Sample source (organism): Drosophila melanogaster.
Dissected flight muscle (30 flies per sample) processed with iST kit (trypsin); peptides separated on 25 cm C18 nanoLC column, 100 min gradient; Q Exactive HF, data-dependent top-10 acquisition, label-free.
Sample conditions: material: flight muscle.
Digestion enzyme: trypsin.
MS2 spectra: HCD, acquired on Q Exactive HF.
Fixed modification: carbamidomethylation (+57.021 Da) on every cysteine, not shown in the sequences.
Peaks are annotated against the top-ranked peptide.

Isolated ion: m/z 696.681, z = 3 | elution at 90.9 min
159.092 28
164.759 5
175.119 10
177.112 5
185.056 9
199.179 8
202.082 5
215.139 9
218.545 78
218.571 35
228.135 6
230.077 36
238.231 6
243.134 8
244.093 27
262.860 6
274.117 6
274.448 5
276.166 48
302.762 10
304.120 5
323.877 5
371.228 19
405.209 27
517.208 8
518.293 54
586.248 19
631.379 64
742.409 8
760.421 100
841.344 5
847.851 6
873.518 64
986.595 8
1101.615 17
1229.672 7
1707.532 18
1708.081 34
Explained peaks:
760.421	y6
631.379	y5
518.293	y4
276.166	y2
230.077	b2
159.092	imm(W)
405.209	y3
244.093	int NE
586.248	b5
1101.615	y9
175.119	y1
215.139	int LE-CO
243.134	int LE
517.208	int NESW
986.595	y8
742.409	y6-H2O
1229.672	y10
228.135	int NL
274.117	int SW
841.344	b7-H2O
202.082	a2
Proposed peptide: DNLNESWQDLLELIETR, confident, 99%
Modified residues: none; Formula: C90H142N24O33; Intensity explained: 61%; Backbone bonds with an ion: 11 of 16; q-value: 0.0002; Order not shown by the fragments: D1-N2, L3-E5, S6-W7